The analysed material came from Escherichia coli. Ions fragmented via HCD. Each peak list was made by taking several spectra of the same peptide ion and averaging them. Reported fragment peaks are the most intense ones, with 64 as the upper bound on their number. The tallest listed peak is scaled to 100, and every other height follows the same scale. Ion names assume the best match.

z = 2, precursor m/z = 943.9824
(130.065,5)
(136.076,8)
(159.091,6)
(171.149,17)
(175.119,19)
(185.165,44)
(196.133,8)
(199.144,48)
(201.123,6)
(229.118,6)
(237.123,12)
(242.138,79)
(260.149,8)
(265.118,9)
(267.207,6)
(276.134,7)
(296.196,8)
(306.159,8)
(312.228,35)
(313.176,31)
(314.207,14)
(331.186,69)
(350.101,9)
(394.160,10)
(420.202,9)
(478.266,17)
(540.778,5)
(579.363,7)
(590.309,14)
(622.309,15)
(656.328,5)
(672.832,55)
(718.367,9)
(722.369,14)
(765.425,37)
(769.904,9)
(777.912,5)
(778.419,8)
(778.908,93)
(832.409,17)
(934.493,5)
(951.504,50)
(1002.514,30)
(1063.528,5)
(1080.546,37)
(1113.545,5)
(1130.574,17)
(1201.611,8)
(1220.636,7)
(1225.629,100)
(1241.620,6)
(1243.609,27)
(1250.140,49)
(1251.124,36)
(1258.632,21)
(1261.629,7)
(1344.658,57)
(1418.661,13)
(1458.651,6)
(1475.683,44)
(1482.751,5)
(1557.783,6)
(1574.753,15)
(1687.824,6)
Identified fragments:
m/z 175.12: y1 +R
m/z 306.16: y2 +M
m/z 420.20: y3 +N
m/z 590.31: y5 +GL
m/z 718.37: y6 +Q
m/z 832.41: y7 +N
m/z 1002.51: y9 +GL
m/z 199.14: b2 +VV
m/z 312.23: b3 +I
m/z 171.15: a2
First choice: VVIVGC[+57.0215]GAQ[+0.9840]GLNQGLNMR, 99%
Molecular formula: C78H135N25O25S2 | Calculated monoisotopic mass: 1885.9502 Da | Matched intensity: 15% | Cleavages seen: 9 of 17 | Source protein: Ketol-acid reductoisomerase (NADP(+)) (ilvC, P05793) | Position in protein: 40-57 | Stretches of unproven order: V4-Q9, G10-L11, G14-L15